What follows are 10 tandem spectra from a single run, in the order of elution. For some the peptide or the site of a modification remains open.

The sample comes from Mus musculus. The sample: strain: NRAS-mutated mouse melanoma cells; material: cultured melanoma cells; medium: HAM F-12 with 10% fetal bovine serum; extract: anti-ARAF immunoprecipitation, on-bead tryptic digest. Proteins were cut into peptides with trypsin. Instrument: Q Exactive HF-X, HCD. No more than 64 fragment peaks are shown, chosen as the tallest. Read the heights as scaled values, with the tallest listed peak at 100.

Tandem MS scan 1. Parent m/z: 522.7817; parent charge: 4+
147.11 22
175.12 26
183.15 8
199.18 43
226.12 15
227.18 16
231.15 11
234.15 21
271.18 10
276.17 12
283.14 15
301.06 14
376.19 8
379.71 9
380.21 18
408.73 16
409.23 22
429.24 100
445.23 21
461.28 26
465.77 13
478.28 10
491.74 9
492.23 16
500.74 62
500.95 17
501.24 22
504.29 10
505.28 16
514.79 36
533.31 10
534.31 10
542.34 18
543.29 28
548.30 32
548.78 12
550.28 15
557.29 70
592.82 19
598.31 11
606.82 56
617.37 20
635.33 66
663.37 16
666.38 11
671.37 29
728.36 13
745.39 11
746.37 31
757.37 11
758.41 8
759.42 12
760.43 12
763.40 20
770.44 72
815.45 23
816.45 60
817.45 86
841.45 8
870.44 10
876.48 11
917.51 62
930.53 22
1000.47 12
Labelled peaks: y1 +K = 147.11, y2 +S = 234.15, y5 +GGL = 461.28, y6 +S = 548.30, y7 +S = 635.33, y8 +Q = 763.40, y9 +I = 876.48, y15 2+ = 815.45, b9 = 1000.47, b9 2+ = 500.74, b10 2+ +I = 557.29, b11 2+ +V = 606.82, b12 2+ +I = 663.37, b15 3+ +QSS = 543.29, y8-H2O = 745.39, y8-NH3 = 746.37, b2-H2O = 226.12, b3-H2O = 283.14, b9-H2O 2+ = 491.74, b9-NH3 2+ = 492.23, b11-NH3 2+ = 598.31
Proposed sequence: DKGTGREQQIVIQSSGGLSK (very high)
Modifications: none | Elemental formula: C86H150N28O32 | Mass error: +0.3 ppm | Intensity explained: 37% | Bond coverage: 10 of 19 | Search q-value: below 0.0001 | Protein match: Stress-70 protein, mitochondrial (Hspa9, P38647) | Order not shown by the fragments: D1-G5, R6-Q9, G16-L18
Probable second peptide in the scan: KFVEIPGQK, charge 2, m/z 523.31; its peaks: b2 = 276.17, y4 = 429.24, b5 = 617.37, y6 = 671.37, y7 = 770.44, y8 = 917.51

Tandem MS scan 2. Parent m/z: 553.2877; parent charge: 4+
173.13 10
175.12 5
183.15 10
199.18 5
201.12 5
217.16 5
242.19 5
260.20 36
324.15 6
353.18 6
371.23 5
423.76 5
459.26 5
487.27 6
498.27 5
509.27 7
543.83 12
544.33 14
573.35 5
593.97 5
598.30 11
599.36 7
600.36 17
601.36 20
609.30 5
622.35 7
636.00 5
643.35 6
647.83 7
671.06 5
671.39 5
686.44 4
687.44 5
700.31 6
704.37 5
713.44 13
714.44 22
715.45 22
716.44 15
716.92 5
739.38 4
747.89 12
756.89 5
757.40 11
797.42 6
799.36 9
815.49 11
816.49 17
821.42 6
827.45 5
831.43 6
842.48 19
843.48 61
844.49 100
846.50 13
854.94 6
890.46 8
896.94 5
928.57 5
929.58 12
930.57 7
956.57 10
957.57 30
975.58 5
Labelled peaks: y1 +R = 175.12, y7 2+ = 459.26, y9 2+ +YD = 598.30, y10 2+ +V = 647.83, y11 2+ +I = 704.37, y12 2+ +S = 747.89, y13 2+ +V = 797.42, y14 2+ +D = 854.94, y15 2+ +A = 890.46, y15 3+ = 593.97, y17 4+ +PI = 498.27, b16 2+ = 896.94, y12-NH3 2+ = 739.38
Proposed sequence: YGPIADVSIVYDQQSRRSR (high)
Modifications: none | Elemental formula: C95H152N30O31 | Mass error: -1.0 ppm | Intensity explained: 12% | Bond coverage: 11 of 18 | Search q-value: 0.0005 | Protein match: Transformer-2 protein homolog beta (Tra2b, P62996) | Order not shown by the fragments: Y1-G2, P3-I4, Y11-D12, Q13-R16, R17-S18

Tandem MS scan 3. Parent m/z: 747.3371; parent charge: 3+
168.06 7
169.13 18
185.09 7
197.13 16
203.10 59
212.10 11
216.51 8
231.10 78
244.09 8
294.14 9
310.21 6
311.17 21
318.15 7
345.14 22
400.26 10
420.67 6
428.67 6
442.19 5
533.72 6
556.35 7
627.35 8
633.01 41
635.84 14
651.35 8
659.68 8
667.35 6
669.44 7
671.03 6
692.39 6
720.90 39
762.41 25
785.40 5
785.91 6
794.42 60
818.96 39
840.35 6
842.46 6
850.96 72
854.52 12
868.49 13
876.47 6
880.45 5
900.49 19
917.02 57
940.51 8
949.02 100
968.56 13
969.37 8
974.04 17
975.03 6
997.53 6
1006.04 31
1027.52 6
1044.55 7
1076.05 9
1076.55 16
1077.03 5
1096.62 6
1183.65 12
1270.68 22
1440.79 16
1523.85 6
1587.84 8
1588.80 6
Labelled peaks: y5 = 651.35, y7 +TQ = 880.45, y8 +F = 1027.52, b7 = 840.35, b7 2+ = 420.67, b8 +E = 969.37, b9 2+ +P = 533.72
Proposed sequence: RGHNEMDEPM[+15.9949]FTQPLMYK (moderate); RGHNEMDEPMFTQPLM[+15.9949]YK (very low)
The site of the modification is ambiguous.
Protein match: 2-oxoglutarate dehydrogenase-like, mitochondrial (Ogdhl, E9Q7L0)
Probable second peptide in the scan: TENPVIM[+15.9949]GLSSQNGQLRGPVK, charge 3, m/z 747.73; its peaks: b2 = 231.10, b3 = 345.14, y4 = 400.26, b4 = 442.19, y5 = 556.35, y6 = 669.44, y8 = 854.52, y9 = 968.56, y10 = 1096.62, y11 = 1183.65, y12 = 1270.68, y14 = 1440.79

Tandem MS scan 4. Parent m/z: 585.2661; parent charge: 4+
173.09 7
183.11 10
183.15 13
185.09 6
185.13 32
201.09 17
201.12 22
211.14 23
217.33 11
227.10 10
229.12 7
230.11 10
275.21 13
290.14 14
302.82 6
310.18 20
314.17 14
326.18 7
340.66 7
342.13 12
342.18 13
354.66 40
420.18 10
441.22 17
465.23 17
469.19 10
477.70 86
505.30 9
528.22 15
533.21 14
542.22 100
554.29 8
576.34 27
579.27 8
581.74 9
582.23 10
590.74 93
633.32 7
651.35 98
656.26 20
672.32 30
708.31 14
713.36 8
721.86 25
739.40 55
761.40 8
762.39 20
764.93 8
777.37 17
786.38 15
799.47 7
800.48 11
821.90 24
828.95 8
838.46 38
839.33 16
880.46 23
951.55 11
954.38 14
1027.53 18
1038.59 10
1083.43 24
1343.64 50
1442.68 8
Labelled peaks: y2 +YK = 310.18, y3 +M = 441.22, y5 +PL = 651.35, y5 2+ = 326.18, y7 +TQ = 880.46, y8 +F = 1027.53, b4 = 465.23, b5 +N = 579.27, b5 2+ = 290.14, b6 +E = 708.31, b6 2+ = 354.66, b7 2+ +M = 420.18, b8 +D = 954.38, b8 2+ = 477.70, b9 +E = 1083.43, b9 2+ = 542.22, b10 2+ +P = 590.74, b11 2+ +M = 656.26, y6-NH3 = 762.39, b8-NH3 2+ = 469.19, b9-H2O 2+ = 533.21, b10-H2O 2+ = 581.74, b10-NH3 2+ = 582.23, int PL-CO = 183.15, int PL = 211.14, int EP = 227.10, int TQ = 230.11, int DEP = 342.13, int PLM = 342.18
Proposed sequence: RNGHNEMDEPMFTQPLMYK (very high)
Modifications: none | Elemental formula: C100H152N28O31S3 | Mass error: +0.5 ppm | Intensity explained: 58% | Bond coverage: 12 of 18 | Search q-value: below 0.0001 | Protein match: 2-oxoglutarate dehydrogenase complex component E1 (Ogdh, Q60597) | Order not shown by the fragments: R1-H4, T13-Q14, P15-L16, Y18-K19

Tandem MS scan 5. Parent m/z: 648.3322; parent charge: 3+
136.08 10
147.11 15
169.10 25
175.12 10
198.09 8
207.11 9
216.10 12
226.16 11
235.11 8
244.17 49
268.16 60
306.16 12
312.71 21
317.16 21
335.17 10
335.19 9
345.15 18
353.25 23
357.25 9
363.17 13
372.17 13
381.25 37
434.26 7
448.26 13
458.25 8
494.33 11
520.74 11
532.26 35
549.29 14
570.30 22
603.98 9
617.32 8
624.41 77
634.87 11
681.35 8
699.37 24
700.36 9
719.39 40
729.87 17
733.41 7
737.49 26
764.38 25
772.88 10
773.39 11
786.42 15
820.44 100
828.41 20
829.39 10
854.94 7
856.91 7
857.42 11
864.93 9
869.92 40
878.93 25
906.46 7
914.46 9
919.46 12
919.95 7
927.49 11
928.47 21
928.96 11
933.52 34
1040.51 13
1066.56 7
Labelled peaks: y1 +R = 175.12, y2 +M = 306.16, y4 +PE = 532.26, y12 2+ = 729.87, y13 2+ +L = 786.42, y14 2+ +H = 854.94, y14 3+ = 570.30, b2 +FS = 235.11, b3 +H = 372.17, a2 = 207.11
Proposed sequence: FSHLLDQVSRIDPEMR (high)
Modifications: none | Elemental formula: C84H135N25O26S | Mass error: +0.9 ppm | Intensity explained: 12% | Bond coverage: 6 of 15 | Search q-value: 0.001 | Protein match: Mitochondrial tRNA methylthiotransferase CDK5RAP1 (Cdk5rap1, Q8BTW8) | Order not shown by the fragments: F1-S2, L5-D12, P13-E14
Probable second peptide in the scan: KEGPVTSPPFRDSEQTVIPAVIPK, charge 4, m/z 648.86; its peaks: y1 = 147.11, y2 = 244.17, y3 = 357.25, y6 = 624.41, b7 = 699.37, y7 = 737.49

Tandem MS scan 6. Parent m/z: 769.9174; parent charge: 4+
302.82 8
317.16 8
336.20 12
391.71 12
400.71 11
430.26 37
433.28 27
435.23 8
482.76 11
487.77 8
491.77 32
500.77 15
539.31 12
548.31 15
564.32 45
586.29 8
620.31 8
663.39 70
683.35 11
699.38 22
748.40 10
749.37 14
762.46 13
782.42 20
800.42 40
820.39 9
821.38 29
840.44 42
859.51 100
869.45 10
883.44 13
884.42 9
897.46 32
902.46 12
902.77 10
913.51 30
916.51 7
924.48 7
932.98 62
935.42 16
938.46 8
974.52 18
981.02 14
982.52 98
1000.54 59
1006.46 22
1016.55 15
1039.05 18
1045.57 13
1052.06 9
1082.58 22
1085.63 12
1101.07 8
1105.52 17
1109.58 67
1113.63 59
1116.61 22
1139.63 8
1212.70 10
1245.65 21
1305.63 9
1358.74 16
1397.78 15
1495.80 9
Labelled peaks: y4 = 433.28, y5 +M = 564.32, y6 +V = 663.39, y7 +V = 762.46, y8 +P = 859.51, y8 2+ = 430.26, y9 +D = 974.52, y9 2+ = 487.77, y10 +A = 1045.57, y11 +A = 1116.61, y12 +E = 1245.65, y13 +L = 1358.74, y14 +H = 1495.80, y14 2+ = 748.40, y16 2+ +PS = 840.44, y17 2+ +N = 897.46, y18 2+ +A = 932.98, y19 2+ +V = 982.52, y20 2+ +L = 1039.05, y21 2+ +S = 1082.58, b5 = 586.29, b6 +I = 699.38, b7 +T = 800.42, b7 2+ = 400.71, b8 +L = 913.51, b9 +S = 1000.54, b9 2+ = 500.77, b10 +L = 1113.63, b11 +V = 1212.70, b13 +AN = 1397.78, b17 2+ = 916.51, b18 2+ +E = 981.02, b19 2+ +A = 1016.55, b20 2+ +A = 1052.06, b21 2+ +D = 1109.58, y18-NH3 2+ = 924.48, b7-H2O = 782.42, b7-H2O 2+ = 391.71, b9-H2O 2+ = 491.77, b10-H2O 2+ = 548.31, b21-NH3 2+ = 1101.07, a10 = 1085.63, int MGK = 317.16
Proposed sequence: VTDRNITLSLVANPSHLEAADPVVMGKTK (very high)
Modifications: none | Elemental formula: C133H226N38O43S | Mass error: +0.6 ppm | Intensity explained: 82% | Bond coverage: 20 of 28 | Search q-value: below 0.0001 | Protein match: 2-oxoglutarate dehydrogenase complex component E1 (Ogdh, Q60597) | Order not shown by the fragments: V1-N5, P14-S15, G26-K29

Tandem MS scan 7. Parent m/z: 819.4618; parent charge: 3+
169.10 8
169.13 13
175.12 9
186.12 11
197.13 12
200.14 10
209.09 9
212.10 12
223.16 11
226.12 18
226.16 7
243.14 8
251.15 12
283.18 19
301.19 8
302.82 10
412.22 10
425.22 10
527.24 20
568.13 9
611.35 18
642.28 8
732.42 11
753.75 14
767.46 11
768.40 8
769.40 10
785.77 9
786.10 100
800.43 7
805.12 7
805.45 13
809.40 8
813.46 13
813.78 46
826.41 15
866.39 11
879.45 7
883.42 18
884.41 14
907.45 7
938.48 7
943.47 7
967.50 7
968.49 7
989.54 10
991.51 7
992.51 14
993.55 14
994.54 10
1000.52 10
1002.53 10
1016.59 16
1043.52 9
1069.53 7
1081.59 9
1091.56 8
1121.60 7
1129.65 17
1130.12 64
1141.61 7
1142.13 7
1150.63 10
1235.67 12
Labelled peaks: y1 +R = 175.12, y3 +YS = 425.22, y6 +LTE = 768.40, y10 2+ = 611.35, y12 2+ +IE = 732.42, y22 2+ = 1150.63, b9 = 767.46, b11 +PE = 993.55, b13 +IE = 1235.67, b20 2+ = 1016.59, y22-NH3 2+ = 1142.13, b6-NH3 2+ = 283.18, p-H2O 3+ = 813.46, p-NH3 3+ = 813.78, int GAP = 226.12
Proposed sequence: RALIAGGGAPEIELALRLTEYSR (high)
Modifications: none | Elemental formula: C108H182N32O33 | Mass error: +3.6 ppm | Intensity explained: 26% | Bond coverage: 7 of 22 | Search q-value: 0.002 | Protein match: T-complex protein 1 subunit delta (Cct4, P80315) | Order not shown by the fragments: A2-A9, P10-E11, I12-E13, L14-R17, L18-E20, Y21-S22

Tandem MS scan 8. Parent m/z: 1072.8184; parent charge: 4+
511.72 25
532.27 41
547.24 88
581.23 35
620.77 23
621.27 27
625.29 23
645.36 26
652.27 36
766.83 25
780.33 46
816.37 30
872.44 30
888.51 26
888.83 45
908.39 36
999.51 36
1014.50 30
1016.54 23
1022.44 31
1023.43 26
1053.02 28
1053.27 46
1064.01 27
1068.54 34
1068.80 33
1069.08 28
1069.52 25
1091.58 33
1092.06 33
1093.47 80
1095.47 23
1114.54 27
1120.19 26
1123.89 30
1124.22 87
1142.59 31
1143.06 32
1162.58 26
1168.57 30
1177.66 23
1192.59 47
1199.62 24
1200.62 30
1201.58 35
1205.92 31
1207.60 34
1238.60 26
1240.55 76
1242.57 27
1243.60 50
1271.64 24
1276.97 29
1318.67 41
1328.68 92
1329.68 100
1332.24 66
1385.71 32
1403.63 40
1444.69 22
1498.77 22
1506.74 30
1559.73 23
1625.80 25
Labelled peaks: y23 2+ = 1332.24, y23 3+ = 888.51, b16 = 1625.80, p-NH3 4+ = 1068.54, p-NH3 4+ isotope = 1068.80
Proposed sequence: SSLATMAHAQSLVEAQPNVDKLVEDHLAVQSLIRAYQVR (low)

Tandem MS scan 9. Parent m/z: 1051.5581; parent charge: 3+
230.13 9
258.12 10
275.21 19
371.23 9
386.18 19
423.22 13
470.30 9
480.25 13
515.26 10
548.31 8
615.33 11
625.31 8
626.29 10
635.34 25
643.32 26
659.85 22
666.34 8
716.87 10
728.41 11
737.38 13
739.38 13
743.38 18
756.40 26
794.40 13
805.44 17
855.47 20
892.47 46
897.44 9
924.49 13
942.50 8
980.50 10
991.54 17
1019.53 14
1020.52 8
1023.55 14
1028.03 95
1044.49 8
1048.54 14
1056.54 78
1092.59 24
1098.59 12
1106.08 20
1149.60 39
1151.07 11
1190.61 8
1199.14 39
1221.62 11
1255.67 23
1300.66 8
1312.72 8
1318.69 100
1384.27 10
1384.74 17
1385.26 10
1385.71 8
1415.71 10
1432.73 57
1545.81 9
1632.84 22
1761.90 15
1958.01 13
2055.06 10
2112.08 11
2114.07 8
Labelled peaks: y2 +KK = 275.21, y5 +TGD = 548.31, y6 +S = 635.34, y8 +GL = 805.44, y9 +S = 892.47, y10 +V = 991.54, y11 +T = 1092.59, y12 +E = 1221.62, y13 +P = 1318.69, y13 2+ = 659.85, y14 +N = 1432.73, y14 2+ = 716.87, y15 +I = 1545.81, y16 +S = 1632.84, y17 +E = 1761.90, y19 +PV = 1958.01, y20 +P = 2055.06, y20 2+ = 1028.03, y21 +G = 2112.08, y21 2+ = 1056.54, y22 2+ +V = 1106.08, y23 2+ +S = 1149.60, y24 2+ +V = 1199.14, y25 2+ +I = 1255.67, b3 +WAQ = 386.18, b6 +SGL = 643.32, b7 +I = 756.40, b8 +V = 855.47, b9 +S = 942.50, b11 +VG = 1098.59, y14-NH3 = 1415.71, y20-NH3 2+ = 1019.53, y24-NH3 2+ = 1190.61, b6-H2O = 625.31, b6-NH3 = 626.29, b7-NH3 = 739.38, b9-H2O = 924.49, b10-H2O = 1023.55, a2 = 230.13, a6 = 615.33, a7 = 728.41, int SGLI = 371.23, int PPVE = 423.22
Proposed sequence: WAQSGLIVSVGPPVESINPETVSGLSTGDKK (very high)
Modifications: none | Elemental formula: C139H226N36O47 | Mass error: +3.9 ppm | Intensity explained: 81% | Bond coverage: 21 of 30 | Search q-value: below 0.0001 | Protein match: HECT domain E3 ubiquitin protein ligase 4 (Hectd4, E9Q2E4) | Order not shown by the fragments: W1-Q3, S4-L6, P13-V14, G24-L25, T27-D29

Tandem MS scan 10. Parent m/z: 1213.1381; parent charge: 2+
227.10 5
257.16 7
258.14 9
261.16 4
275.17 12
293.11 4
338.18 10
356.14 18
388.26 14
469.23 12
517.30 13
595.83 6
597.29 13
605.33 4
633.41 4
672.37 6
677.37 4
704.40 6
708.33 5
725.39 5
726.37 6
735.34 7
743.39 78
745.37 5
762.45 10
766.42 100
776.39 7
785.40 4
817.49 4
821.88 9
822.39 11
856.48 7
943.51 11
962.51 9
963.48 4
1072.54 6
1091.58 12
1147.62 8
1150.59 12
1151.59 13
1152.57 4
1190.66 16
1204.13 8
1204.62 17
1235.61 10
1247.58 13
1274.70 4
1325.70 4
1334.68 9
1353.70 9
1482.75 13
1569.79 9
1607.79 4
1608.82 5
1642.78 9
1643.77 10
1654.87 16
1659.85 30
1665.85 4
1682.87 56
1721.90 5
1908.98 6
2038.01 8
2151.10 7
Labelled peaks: y2 +QK = 275.17, y3 +L = 388.26, y4 +E = 517.30, y6 +PE = 743.39, y7 +L = 856.48, y8 +S = 943.51, y9 +E = 1072.54, y10 +Y = 1235.61, y11 +V = 1334.68, y14 +PVE = 1659.85, b8 = 766.42, b11 +PVE = 1091.58, b12 +V = 1190.66, b12 2+ = 595.83, b13 +Y = 1353.70, b13 2+ = 677.37, b14 +E = 1482.75, b15 +S = 1569.79, b15 2+ = 785.40, b16 +L = 1682.87, b18 +PE = 1908.98, b19 +E = 2038.01, b20 +L = 2151.10, y2-H2O = 257.16, y2-NH3 = 258.14, y6-NH3 = 726.37, b15-H2O 2+ = 776.39, b16-NH3 = 1665.85, a16 = 1654.87, p-H2O 2+ = 1204.13, p-NH3 2+ = 1204.62, int PE = 227.10, int YE = 293.11, int PEE = 356.14, int LPEE = 469.23, int PEELQ = 597.29
Proposed sequence: RLGPGGLDPVEVYESLPEELQK (high)
Modifications: none | Elemental formula: C108H173N27O36 | Mass error: +3.3 ppm | Intensity explained: 74% | Bond coverage: 10 of 21 | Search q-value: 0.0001 | Protein match: Hsp90 co-chaperone Cdc37 (Cdc37, Q61081) | Order not shown by the fragments: R1-D8, P9-E11, P17-E18, Q21-K22